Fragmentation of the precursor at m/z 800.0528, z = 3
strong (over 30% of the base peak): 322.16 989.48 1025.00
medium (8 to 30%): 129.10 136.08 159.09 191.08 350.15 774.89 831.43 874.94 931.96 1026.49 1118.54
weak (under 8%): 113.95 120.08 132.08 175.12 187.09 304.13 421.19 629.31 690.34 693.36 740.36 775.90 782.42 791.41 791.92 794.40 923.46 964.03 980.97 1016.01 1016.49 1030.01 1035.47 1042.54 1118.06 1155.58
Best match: YWADNSIYQAMLEARENAPR - 99%
Modified residues: none
Matched intensity: 70%
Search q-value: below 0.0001
Protein: Isoleucine--tRNA ligase (ileS, A0A4P6HQX8)
Residues: 32-51
Marked peaks:
- y18++, 1025.00
- a2, 322.16
- y17++, 989.48
- imm. Y, 136.08
- b2, 350.15
- y16++, 931.96
- y13++, 774.89
- y15++, 874.94
- y14++, 831.43
- imm. W, 159.09
- y18-NH3++, 1016.49
- y19++, 1118.06
- y12++, 693.36
- y16-NH3++, 923.46
- y17-NH3++, 980.97
- b3, 421.19
- y18-H2O++, 1016.01
- y1, 175.12

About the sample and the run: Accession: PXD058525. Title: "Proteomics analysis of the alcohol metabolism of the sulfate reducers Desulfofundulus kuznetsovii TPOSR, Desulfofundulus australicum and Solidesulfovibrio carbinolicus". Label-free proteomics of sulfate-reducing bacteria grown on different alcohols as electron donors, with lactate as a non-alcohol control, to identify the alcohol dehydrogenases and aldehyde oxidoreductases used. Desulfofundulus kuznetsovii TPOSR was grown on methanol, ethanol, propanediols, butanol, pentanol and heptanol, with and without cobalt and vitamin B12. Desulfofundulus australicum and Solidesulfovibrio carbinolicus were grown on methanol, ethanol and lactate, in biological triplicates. Recorded for this sample: material: cells; genotype: wild type; treatment: electron donor: ethanol; dose: 20 mM; medium: sulfate basal medium with cobalt and vitamin B12; time: mid-exponential phase. Digestion protease: trypsin. For these measurements the instrument was Orbitrap Exploris 480 and fragmentation was done by HCD.